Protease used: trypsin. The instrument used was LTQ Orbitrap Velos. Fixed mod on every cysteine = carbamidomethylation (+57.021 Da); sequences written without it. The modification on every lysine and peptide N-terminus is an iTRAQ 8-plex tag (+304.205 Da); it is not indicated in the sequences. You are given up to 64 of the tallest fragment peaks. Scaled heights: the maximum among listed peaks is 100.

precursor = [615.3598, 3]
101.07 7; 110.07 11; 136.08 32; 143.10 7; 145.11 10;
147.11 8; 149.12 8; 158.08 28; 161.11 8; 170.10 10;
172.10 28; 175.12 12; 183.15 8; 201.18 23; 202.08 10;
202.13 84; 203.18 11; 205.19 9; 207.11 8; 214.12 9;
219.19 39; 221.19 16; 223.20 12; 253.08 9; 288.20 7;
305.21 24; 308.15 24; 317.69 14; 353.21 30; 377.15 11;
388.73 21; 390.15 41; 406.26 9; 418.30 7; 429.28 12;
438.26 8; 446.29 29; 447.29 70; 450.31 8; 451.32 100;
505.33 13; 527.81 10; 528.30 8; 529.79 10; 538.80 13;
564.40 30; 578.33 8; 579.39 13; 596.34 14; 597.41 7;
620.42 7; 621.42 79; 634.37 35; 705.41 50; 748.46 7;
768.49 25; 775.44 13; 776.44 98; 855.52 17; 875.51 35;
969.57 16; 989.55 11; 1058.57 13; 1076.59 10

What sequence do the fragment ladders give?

Precursor m/z 615.3598 at 3+ works out to 1843.058 Da neutral mass.

y-ion series, C-terminus onward, starting at 19.018 (water plus a proton):
y1 451.32: +432.30 = K(+304.21)
y2 564.40: +113.08 = L/I
y3 621.42: +57.02 = G
y4 768.49: +147.07 = F
y5 855.52: +87.03 = S
y6 969.57: +114.05 = N
From: last y ion; to: whole peptide (MH+); difference: 874.49 = a stretch of undetermined residues

In the b series, reading runs from the N-terminus and begins at a proton (1.007):
b1 406.26: +405.25 = T with the terminal +304.21
b2 505.33: +99.07 = V
b3 634.37: +129.04 = E
b4 705.41: +71.04 = A
b5 776.44: +71.03 = A
b6 875.51: +99.07 = V
b7 989.55: +114.04 = N
b8 1076.59: +87.04 = S

The spectrum matches TVEAAVNSFGLK, whose calculated mass is 1843.066 Da. The mass differences alone cannot distinguish L from I.

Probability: 99%
Ion assignments: y1 at 451.32 | b5 at 776.44 | y3 at 621.42 | b4 at 705.41 | b3 at 634.37 | b6 at 875.51 | y2 at 564.40 | y4 at 768.49 | tag ion at 305.21 | y5 at 855.52 | y6 at 969.57 | b8-H2O at 1058.57 | b2 at 505.33 | b7 at 989.55 | b8 at 1076.59 | b1 at 406.26